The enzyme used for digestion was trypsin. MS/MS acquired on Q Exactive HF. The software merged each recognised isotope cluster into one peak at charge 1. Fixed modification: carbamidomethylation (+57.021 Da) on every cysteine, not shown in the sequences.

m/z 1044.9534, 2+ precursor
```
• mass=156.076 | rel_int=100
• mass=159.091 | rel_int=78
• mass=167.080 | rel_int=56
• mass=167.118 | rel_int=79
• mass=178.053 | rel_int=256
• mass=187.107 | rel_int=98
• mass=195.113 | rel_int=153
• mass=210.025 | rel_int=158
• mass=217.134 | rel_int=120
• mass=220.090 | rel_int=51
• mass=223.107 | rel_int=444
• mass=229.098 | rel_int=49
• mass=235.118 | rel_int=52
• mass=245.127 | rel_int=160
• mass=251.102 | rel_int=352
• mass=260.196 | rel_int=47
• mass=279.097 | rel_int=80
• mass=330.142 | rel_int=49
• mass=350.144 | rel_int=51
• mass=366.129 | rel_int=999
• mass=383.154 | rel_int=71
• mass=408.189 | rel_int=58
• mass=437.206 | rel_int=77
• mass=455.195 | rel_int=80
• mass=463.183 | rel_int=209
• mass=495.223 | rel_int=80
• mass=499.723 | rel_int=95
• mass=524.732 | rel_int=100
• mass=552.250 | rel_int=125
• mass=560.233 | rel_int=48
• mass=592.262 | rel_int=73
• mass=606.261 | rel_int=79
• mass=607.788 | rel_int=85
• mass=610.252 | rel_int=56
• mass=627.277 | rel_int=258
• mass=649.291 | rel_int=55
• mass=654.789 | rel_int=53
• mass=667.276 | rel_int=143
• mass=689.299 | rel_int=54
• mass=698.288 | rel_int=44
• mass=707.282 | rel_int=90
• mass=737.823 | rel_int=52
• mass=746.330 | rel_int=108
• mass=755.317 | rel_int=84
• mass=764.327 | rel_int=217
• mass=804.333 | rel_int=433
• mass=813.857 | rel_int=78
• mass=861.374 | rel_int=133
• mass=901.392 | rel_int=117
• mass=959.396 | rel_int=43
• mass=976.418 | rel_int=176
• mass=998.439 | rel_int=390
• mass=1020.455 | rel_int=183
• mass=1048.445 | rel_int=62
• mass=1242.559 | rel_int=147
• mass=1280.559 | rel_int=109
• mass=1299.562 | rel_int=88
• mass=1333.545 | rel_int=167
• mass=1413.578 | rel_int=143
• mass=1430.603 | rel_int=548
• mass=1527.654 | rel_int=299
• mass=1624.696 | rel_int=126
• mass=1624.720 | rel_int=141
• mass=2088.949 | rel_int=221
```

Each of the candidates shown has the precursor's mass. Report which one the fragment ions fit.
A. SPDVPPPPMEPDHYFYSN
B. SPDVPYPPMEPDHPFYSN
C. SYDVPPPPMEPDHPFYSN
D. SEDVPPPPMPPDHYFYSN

Answer: C
Matched b and y ions stand at 2 for A, 8 for B, 12 for C and 2 for D.

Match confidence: confident, 99%
Annotated peaks: 167.118 -> int(PP-CO), 195.113 -> int(PP), 217.134 -> int(PF-CO), 220.090 -> y2, 223.107 -> a2, 229.098 -> int(PM), 235.118 -> int(HP), 245.127 -> int(PF), 251.102 -> b2, 279.097 -> int(YD), 350.144 -> int(PDH), 366.129 -> b3, 383.154 -> y3, 408.189 -> int(PFY), 455.195 -> int(PPME), 495.223 -> int(PFYS), 552.250 -> int(PPPME), 610.252 -> y5-NH3, 627.277 -> y5, 667.276 -> y11++, 707.282 -> y12-NH3++, 746.330 -> y6-H2O, 755.317 -> y13-H2O++, 764.327 -> y6, 804.333 -> y14-NH3++, 959.396 -> y8-NH3, 976.418 -> y8, 1333.545 -> y11, 1413.578 -> y12-NH3, 1430.603 -> y12, 1527.654 -> y13, 1624.720 -> y14